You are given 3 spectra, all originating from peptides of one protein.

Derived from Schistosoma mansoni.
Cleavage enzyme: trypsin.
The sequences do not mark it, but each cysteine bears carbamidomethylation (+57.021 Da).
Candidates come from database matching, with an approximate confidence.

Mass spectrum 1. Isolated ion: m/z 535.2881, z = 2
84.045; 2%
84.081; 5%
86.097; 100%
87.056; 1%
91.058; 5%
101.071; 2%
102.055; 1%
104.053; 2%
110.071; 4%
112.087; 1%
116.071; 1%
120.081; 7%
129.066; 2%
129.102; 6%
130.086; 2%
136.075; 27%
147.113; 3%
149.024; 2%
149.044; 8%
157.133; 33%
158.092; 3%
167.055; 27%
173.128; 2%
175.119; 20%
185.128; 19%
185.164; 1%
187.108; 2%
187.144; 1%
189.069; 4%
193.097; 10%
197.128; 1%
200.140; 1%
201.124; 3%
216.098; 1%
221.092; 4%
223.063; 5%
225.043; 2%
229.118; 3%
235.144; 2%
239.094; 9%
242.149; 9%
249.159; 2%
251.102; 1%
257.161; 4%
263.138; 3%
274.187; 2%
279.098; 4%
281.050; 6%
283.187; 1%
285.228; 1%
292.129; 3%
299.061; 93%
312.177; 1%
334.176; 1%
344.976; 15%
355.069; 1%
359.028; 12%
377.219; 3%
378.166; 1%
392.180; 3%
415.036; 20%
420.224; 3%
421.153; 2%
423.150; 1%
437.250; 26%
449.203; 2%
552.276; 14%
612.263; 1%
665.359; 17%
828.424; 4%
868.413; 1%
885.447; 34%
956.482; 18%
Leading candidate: LAGYIDYVR, 0.99
Ion assignments:
ion	m/z
imm. L/I	86.097
int AG-CO	101.071
imm. R-NH3	112.087
int AG	129.066
imm. Y	136.075
a_2	157.133
y_1-NH3	158.092
y_1	175.119
b_2	185.128
int GY-CO	193.097
int ID-CO	201.124
int GY	221.092
int ID	229.118
int YV-CO	235.144
b_3	242.149
int DY-CO	251.102
y_2-NH3	257.161
int YV	263.138
y_2	274.187
int DY	279.098
int AGY	292.129
int GYI	334.176
int DYV	378.166
int YID	392.180
y_3-NH3	420.224
y_3	437.250
int GYID	449.203
y_4	552.276
y_5	665.359
y_6	828.424
y_7-NH3	868.413
y_7	885.447
y_8	956.482

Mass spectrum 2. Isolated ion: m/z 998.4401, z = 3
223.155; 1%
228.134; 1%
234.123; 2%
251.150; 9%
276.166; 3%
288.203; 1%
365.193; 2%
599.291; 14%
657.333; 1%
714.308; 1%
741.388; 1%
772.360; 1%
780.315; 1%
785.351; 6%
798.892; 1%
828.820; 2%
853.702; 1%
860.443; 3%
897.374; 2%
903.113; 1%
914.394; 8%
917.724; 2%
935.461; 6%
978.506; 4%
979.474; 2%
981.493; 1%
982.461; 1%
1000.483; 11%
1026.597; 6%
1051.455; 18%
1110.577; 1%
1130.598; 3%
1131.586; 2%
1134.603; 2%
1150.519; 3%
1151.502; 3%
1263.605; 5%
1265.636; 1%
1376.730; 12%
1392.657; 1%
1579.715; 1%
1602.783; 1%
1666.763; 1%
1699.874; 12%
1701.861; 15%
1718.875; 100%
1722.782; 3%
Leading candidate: IHNSSNDEM[+15.9949]NLGSWELVHEADGHETR, 0.99
Ion assignments:
ion	m/z
a_2	223.155
b_2	251.150
y_2	276.166
b_3	365.193
y_5	599.291
y_6	714.308
y_7	785.351
b_8	897.374
y_8	914.394
y_9	1051.455
y_10	1150.519
y_11	1263.605
y_12	1392.657
y_15	1722.782

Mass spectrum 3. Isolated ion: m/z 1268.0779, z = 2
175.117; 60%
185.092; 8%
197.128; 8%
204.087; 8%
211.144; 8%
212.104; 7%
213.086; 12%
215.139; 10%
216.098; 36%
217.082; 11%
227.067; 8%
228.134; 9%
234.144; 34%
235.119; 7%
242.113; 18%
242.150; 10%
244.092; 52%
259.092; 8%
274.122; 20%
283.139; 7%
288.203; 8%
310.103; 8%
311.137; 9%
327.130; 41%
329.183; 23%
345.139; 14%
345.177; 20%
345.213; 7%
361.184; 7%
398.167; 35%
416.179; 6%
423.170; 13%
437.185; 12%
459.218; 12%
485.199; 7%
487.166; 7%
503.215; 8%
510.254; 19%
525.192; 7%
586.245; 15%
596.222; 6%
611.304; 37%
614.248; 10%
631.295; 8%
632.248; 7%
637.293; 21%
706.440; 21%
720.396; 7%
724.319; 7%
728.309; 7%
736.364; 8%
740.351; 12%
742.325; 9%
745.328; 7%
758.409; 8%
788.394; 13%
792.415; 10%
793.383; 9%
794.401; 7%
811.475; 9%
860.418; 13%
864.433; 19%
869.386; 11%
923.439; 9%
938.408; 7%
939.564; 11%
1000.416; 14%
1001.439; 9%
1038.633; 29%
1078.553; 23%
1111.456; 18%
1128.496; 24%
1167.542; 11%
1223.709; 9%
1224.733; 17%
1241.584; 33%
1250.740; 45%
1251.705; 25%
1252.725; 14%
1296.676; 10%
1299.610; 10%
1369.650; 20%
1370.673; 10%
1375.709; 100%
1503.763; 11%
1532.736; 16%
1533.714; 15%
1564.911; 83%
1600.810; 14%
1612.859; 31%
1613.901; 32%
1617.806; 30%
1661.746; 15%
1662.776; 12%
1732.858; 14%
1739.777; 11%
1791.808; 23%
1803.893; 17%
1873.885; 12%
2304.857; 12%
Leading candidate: DQTASELEEYKIQMEETFESK, 0.99
Ion assignments:
ion	m/z
a_2	216.098
b_2-NH3	227.067
y_2	234.144
b_2	244.092
b_3-H2O	327.130
b_3	345.139
y_3-H2O	345.177
b_4-H2O	398.167
b_4	416.179
b_5-H2O	485.199
b_5	503.215
y_4	510.254
y_5	611.304
b_6-H2O	614.248
b_6	632.248
b_7-NH3	728.309
y_6	740.351
b_7	745.328
y_7	869.386
y_8	1000.416
y_9-NH3	1111.456
y_9	1128.496
y_10	1241.584
y_11	1369.650
y_12	1532.736
y_13	1661.746

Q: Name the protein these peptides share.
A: LTD domain-containing protein (A0A5K4FFR4).

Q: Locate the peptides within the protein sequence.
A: LAGYIDYVR (72-80), DQTASELEEYKIQMEETFESK (269-289), IHNSSNDEMNLGSWELVHEADGHETR (478-503).

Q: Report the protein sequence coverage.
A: 56 of 593 residues; coverage 9%.